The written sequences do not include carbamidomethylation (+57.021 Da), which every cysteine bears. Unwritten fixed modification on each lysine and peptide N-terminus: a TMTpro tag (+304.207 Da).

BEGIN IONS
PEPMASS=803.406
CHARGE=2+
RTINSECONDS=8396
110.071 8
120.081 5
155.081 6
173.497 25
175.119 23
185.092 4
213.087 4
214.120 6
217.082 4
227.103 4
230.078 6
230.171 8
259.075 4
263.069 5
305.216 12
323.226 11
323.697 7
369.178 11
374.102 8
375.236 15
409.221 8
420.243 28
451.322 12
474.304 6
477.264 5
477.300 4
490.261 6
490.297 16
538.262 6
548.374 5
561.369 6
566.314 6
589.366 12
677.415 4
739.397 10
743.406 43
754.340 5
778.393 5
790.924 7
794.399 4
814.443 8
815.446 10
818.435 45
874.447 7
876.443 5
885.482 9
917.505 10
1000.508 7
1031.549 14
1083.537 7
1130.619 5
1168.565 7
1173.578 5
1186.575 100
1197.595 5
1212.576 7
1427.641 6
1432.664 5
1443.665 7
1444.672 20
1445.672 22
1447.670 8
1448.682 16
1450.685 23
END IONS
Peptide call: N(deam)GVYISEESFR
Reliability: high
Next best: nothing close
Formula: C65[13C]7H109N15[15N]2O24; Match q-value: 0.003; Source protein: Kinesin-like protein KIF11 (Kif11, Q6P9P6); Residues: 395-405; Residues whose order the peaks leave open: V3-Y4, S6-E7, S9-F10
Ion assignments: 120.081 imm(F), 175.119 y1, 305.216 intact tag, 409.221 y3, 420.243 b1, 477.264 b2, 538.262 y4, 739.397 b4, 754.340 y6, 794.399 precursor-H2O++, 1168.565 y10-H2O, 1186.575 y10, 1197.595 b8

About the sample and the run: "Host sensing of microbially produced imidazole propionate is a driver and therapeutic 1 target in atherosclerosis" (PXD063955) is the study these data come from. Taxon: Mus musculus. The digest was prepared with trypsin. Spectra were recorded on Orbitrap Fusion using HCD fragmentation.